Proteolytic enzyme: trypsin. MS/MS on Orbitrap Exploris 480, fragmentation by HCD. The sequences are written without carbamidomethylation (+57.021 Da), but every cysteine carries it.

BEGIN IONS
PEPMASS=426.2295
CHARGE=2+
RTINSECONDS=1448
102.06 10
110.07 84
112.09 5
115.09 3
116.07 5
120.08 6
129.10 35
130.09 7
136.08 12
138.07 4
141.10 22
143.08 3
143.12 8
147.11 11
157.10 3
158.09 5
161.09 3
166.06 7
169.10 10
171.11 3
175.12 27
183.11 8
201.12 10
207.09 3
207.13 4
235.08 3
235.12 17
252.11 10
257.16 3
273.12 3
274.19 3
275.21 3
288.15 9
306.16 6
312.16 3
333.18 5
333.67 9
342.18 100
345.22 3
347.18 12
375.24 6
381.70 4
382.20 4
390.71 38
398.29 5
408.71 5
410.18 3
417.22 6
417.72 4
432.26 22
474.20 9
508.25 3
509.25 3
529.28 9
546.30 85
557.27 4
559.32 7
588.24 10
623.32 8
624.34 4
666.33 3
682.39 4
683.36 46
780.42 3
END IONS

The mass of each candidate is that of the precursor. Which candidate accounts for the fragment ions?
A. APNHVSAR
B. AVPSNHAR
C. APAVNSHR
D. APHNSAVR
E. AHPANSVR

(D)

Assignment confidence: very strong, 99%
Fragment annotation:
imm H	110.07
imm R-NH3	112.09
a2	141.10
internal AV-CO	143.12
y1-NH3	158.09
b2	169.10
internal AV	171.11
y1	175.12
internal PH-CO	207.13
internal PH	235.12
internal HN	252.11
y2-NH3	257.16
internal NSA	273.12
y2	274.19
b3-H2O	288.15
b3	306.16
y6-H2O++	333.18
y6-NH3++	333.67
y6++	342.18
y3	345.22
y7-H2O++	381.70
y7-NH3++	382.20
y7++	390.71
internal HNSA	410.18
prec-H2O++	417.22
y4	432.26
y5-NH3	529.28
y5	546.30
y6-NH3	666.33
y6	683.36